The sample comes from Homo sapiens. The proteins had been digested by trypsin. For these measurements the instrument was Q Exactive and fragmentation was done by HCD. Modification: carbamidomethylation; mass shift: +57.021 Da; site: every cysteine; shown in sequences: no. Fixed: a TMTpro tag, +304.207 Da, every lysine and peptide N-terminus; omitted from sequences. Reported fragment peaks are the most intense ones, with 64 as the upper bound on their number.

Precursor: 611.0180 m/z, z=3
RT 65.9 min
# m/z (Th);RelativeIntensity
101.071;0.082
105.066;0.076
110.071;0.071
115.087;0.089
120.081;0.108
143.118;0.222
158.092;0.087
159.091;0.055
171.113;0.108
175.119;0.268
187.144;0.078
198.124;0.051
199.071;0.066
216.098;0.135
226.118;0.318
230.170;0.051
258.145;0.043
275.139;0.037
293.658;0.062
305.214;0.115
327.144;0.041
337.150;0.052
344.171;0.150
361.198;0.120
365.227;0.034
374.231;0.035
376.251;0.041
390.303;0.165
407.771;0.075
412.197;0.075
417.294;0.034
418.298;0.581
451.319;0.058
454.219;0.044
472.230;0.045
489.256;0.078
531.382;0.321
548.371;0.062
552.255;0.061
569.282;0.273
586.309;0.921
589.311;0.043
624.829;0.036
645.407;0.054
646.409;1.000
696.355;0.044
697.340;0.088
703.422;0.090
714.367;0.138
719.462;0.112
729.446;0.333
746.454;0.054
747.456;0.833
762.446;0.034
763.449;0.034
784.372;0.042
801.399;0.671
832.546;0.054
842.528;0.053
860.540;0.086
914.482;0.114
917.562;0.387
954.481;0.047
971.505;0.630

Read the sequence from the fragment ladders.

The precursor at m/z 611.0180 with charge 3+ has a neutral mass of 1830.032 Da.

Beginning at water plus a proton (19.018), read the y ions from the C-terminus:
y1 175.119: +156.101 = R
y2 361.198: +186.079 = W
y3 489.256: +128.058 = Q
y4 586.309: +97.053 = P
y5 714.367: +128.058 = Q
y6 801.399: +87.032 = S
y7 914.482: +113.083 = L/I
y8 971.505: +57.023 = G
Remaining mass between the last y ion and MH+: 859.53 = a gap of unknown composition

b series, N-terminal end first, starting from the mass of a proton (1.007):
b1 418.298: +417.291 = L/I with the terminal +304.21
b2 531.382: +113.084 = L/I
b3 646.409: +115.027 = D
b4 747.456: +101.047 = T
b5 860.540: +113.084 = L/I
b6 917.562: +57.022 = G

matched_peptide = LLDTIGISQPQWR; calculated_mass = 1830.032 Da. The mass differences alone cannot distinguish L from I.

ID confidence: secure, 99%
Marked peaks:
175.119 y1 +R
361.198 y2 +W
489.256 y3 +Q
586.309 y4 +P
293.658 y4^2+
714.367 y5 +Q
801.399 y6 +S
914.482 y7 +I
971.505 y8 +G
418.298 b1 +L
531.382 b2 +L
646.409 b3 +D
747.456 b4 +T
860.540 b5 +I
917.562 b6 +G
158.092 y1-NH3
344.171 y2-NH3
472.230 y3-NH3
569.282 y4-NH3
697.340 y5-NH3
784.372 y6-NH3
954.481 y8-NH3
729.446 b4-H2O
842.528 b5-H2O
390.303 a1
719.462 a4
832.546 a5
143.118 internal IG-CO
171.113 internal IG
198.124 internal QP-CO
216.098 internal SQ
226.118 internal QP
258.145 internal GIS
412.197 internal PQW
101.071 Q immonium
159.091 W immonium
305.214 intact tag